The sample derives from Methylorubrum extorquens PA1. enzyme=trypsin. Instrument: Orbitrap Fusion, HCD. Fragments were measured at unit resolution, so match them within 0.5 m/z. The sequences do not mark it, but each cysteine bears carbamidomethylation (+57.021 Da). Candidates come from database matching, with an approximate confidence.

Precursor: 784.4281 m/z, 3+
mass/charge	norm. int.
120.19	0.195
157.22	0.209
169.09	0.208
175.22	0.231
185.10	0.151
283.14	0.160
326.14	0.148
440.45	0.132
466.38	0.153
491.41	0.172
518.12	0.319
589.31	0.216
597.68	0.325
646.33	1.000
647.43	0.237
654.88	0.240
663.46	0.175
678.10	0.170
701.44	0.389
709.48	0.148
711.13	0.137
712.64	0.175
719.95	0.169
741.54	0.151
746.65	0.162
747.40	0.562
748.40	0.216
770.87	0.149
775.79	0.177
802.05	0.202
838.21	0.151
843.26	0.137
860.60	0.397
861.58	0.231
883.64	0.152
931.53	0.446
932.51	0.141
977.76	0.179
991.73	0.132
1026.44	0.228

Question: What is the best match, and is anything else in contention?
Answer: DKAPAFAPIDPALIALTGAVEDR
Probability correct: 0.99

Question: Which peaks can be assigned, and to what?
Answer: 646.33 [y(6)], 747.40 [y(7)], 931.53 [y(9)], 860.60 [y(8)], 701.44 [b(7)], 597.68 [b(12)^2+], 518.12 [y(4)], 647.43 [y(6) 13C], 175.22 [y(1)], 1026.44 [b(10)], 589.31 [y(5)], 748.40 [y(7) 13C], 157.22 [y(1)-H2O], 120.19 [imm(F)], 663.46 [y(13)^2+], 746.65 [b(15)^2+], 466.38 [y(9)^2+ or b(5)-NH3], 932.51 [y(9) 13C], 711.13 [b(14)^2+]

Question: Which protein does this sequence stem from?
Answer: Holliday junction branch migration complex subunit RuvA (ruvA, A9W1B3), residues 130 to 152.

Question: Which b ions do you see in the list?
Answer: b7, b10, b12, b14 and b15.

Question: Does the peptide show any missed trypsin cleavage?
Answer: 1 found, after K2.

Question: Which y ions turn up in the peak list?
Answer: y1, y4, y5, y6, y7, y8, y9 and y13.